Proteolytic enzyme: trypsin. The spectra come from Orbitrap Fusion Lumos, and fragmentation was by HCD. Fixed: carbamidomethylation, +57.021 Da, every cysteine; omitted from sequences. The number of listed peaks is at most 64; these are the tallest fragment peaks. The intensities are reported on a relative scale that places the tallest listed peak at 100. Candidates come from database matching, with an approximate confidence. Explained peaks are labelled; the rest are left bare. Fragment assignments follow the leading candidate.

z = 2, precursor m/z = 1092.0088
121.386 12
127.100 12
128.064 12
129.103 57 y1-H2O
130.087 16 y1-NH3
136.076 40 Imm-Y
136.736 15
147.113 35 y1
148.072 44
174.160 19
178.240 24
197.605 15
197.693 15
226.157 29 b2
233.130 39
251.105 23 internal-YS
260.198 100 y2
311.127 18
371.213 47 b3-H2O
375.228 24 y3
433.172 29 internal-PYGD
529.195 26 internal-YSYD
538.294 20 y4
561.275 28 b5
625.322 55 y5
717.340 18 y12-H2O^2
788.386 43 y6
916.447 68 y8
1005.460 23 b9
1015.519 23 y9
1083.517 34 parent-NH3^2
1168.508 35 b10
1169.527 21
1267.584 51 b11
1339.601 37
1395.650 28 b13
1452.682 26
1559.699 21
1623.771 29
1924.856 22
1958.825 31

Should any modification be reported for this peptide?
No, there is none to report.

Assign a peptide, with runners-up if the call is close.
{"KPYGDGNLCYVGAYSYDLK": "confident"}

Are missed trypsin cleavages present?
The peptide contains none.

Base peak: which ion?
The identity of the m/z 260.198 peak is y2: the last 2 residues (LK), charge 1+.

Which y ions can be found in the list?
y1, y2, y3, y4, y5, y6, y8 and y9.

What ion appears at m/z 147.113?
The ion at m/z 147.113 is y1, corresponding to the last residue (K), charge 1+.